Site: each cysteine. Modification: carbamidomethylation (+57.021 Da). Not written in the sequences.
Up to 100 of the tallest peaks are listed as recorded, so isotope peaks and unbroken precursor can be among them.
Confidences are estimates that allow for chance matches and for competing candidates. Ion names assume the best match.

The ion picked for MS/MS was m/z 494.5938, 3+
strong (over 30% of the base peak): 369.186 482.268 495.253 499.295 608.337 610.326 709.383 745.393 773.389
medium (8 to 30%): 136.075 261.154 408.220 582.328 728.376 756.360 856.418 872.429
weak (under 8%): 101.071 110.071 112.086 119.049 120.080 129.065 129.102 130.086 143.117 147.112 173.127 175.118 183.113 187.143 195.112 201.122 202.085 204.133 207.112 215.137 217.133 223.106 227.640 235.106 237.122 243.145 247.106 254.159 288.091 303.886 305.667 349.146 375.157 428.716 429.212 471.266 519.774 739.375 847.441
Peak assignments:
- 147.112: y1
- 204.133: y2
- 261.154: y3
- 408.220: y4
- 608.337: y6
- 709.383: y7
- 254.159: b2
- 369.186: b3
- 482.268: b4
- 610.326: b5
- 305.667: b5++
- 773.389: b6
- 129.102: y1-H2O
- 130.086: y1-NH3
- 243.145: y3-H2O
- 756.360: b6-NH3
- 856.418: b7-H2O
- 428.716: b7-H2O++
- 429.212: b7-NH3++
- 582.328: a5
- 745.393: a6
- 173.127: int. IS-CO
- 183.113: int. IS-H2O
- 187.143: int. TI-CO
- 201.122: int. IS
- 207.112: int. SF-CO
- 215.137: int. TI
- 235.106: int. SF
- 349.146: int. SFGG
- 101.071: immonium Q
- 112.086: immonium R-NH3
- 120.080: immonium F
- 136.075: immonium Y
Top hit: RPDIQYTISFGGK [0.99]
Mods: none
Share of listed intensity explained: 75%
Bond coverage: 10 of 12
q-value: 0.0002
Source protein: Alpha-1,4 glucan phosphorylase (PPAR00522_LOCUS10682, A0A7S0V133)
Residues: 228-240
Measured neutral mass: 1480.760 Da

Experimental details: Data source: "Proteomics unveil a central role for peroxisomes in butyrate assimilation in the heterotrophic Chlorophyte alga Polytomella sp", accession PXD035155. Organism of origin: Polytomella sp. SAG 198.80. Conditions of this sample: strain: SAG 198.80; material: cells; medium: HAP medium with acetate (1 gC/L); time: exponential growth phase. The proteins underwent trypsin digestion. Note that the instrument was Q Exactive HF.